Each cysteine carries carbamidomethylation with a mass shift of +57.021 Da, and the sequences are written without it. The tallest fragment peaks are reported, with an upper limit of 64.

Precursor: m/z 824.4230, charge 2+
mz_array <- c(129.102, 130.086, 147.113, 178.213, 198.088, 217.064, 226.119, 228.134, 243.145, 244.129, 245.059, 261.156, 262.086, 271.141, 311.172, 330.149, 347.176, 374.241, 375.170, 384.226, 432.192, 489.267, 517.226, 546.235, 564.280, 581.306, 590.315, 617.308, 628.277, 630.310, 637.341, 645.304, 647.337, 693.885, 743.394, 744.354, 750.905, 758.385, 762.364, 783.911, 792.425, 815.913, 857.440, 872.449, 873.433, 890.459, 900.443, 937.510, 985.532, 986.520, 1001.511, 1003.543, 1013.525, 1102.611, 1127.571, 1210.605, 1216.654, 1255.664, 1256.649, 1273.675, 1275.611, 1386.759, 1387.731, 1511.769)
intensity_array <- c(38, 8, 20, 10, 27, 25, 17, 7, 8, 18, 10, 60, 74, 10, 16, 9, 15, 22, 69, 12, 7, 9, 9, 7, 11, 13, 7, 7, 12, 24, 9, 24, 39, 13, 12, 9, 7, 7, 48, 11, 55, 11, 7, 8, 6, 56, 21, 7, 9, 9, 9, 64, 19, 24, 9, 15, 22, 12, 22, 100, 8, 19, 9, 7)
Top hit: M(ox)NIGNVIKDGTDINK (confidence 0.99)
Molecular formula: C68H118N20O25S
Calculated mass: 1646.8298 Da
Mass error: +1.0 ppm
Backbone bonds with an ion: 14 of 14
Observed mass: 1646.831 Da
Residues whose order the peaks leave open: none
Peak labels:
129.102,y1-H2O
130.086,y1-NH3
147.113,y1
198.088,b2-CH4SO
228.134,internal NI
243.145,y2-H2O
244.129,y2-NH3
245.059,b2-NH3
261.156,y2
262.086,b2
271.141,internal GNV
311.172,b3-CH4SO
347.176,a3
374.241,y3
375.170,b3
384.226,internal IGNV
432.192,b4
489.267,y4
546.235,b5
581.306,b6-CH4SO
590.315,y5
617.308,a6
628.277,b6-NH3
630.310,y6-NH3
637.341,y12 2+
645.304,b6
647.337,y6
693.885,y13 2+
744.354,y7-H2O
750.905,y14 2+
758.385,b7
762.364,y7
792.425,p-CH4SO 2+
815.913,p-NH3 2+
872.449,y8-H2O
873.433,y8-NH3
890.459,y8
937.510,b9-CH4SO
985.532,y9-H2O
986.520,y9-NH3
1001.511,b9
1003.543,y9
1102.611,y10
1210.605,b12-CH4SO
1216.654,y11
1255.664,y12-H2O
1256.649,y12-NH3
1273.675,y12
1386.759,y13

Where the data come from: Species: Borreliella burgdorferi. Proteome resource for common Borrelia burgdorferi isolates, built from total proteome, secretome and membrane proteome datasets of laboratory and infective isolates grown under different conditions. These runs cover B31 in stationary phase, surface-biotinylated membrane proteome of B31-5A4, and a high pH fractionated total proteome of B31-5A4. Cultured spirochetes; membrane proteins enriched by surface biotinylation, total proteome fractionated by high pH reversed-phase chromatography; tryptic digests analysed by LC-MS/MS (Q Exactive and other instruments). The sample: run type: fraction series; strain: B31-5A4; extract: total proteome, high pH reversed-phase fractionation; fraction: fraction 13.